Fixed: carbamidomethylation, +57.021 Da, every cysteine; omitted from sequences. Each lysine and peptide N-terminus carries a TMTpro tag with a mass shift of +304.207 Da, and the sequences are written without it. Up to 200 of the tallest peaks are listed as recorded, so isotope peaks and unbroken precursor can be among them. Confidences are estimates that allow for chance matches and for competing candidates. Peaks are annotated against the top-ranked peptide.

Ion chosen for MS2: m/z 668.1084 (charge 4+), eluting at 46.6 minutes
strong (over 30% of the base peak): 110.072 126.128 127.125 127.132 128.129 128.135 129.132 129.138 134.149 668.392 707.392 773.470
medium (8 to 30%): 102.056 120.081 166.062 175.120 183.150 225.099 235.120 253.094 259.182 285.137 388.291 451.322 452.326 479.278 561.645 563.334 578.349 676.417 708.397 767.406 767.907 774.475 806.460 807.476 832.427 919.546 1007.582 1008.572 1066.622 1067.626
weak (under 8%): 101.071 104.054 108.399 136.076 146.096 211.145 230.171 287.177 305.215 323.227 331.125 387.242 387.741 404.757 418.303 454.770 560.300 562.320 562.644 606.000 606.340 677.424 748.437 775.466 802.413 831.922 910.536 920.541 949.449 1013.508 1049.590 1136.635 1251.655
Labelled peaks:
175.120 y1 +R
563.334 y4 +QFL
676.417 y5 +L
773.470 y6 +P
387.242 y6^2
910.536 y7 +H
1007.582 y8 +P
1136.635 y9 +E
1251.655 y10 +D
802.413 y13^2 +HSQ
479.278 b2 +SS
578.349 b3 +V
707.392 b4 +E
806.460 b5 +V
919.546 b6 +L
1066.622 b7 +F
767.406 b11^2
831.922 b12^2 +E
560.300 y9-NH3^2
183.150 internal-PL-CO
211.145 internal-PL
225.099 internal-HS
235.120 internal-PH
285.137 internal-FH
331.125 internal-SQD
101.071 imm. Q
102.056 imm. E
110.072 imm. H
120.081 imm. F
305.215 cleaved tag
126.128 reporter
127.125 reporter
127.132 reporter
128.129 reporter
128.135 reporter
129.132 reporter
129.138 reporter
134.149 reporter
387.741 y6^2 13C
677.424 y5 13C
708.397 b4 13C
767.907 b11^2 13C
774.475 y6 13C
832.427 b12^2 13C
1067.626 b7 13C
ID: SSVEVLFHSQDEPHPLQFLR - near certain, 99%
Molecular formula: C115[13C]7H186N30[15N]2O35
Mass error: +4.2 ppm
Share of listed intensity explained: 81%
Bonds covered: 14 of 19
Taxon: Mus musculus
Observed mass: 2668.404 Da
Order not fixed by the main ion series: S1-S2, H8-Q10, Q17-L19

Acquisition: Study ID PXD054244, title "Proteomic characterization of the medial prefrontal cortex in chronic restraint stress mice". Source organism: Mus musculus. Chronic restraint stress was used to model depression in mice, and proteins of the medial prefrontal cortex were compared between stressed and control mice by TMT-labelled quantitative proteomics. Differential proteins were analysed for functional enrichment, pointing to synaptic function, autophagy and Wnt2b/beta-catenin signalling. The protein sample was treated with trypsin for digestion. Instrument = Orbitrap Fusion Lumos.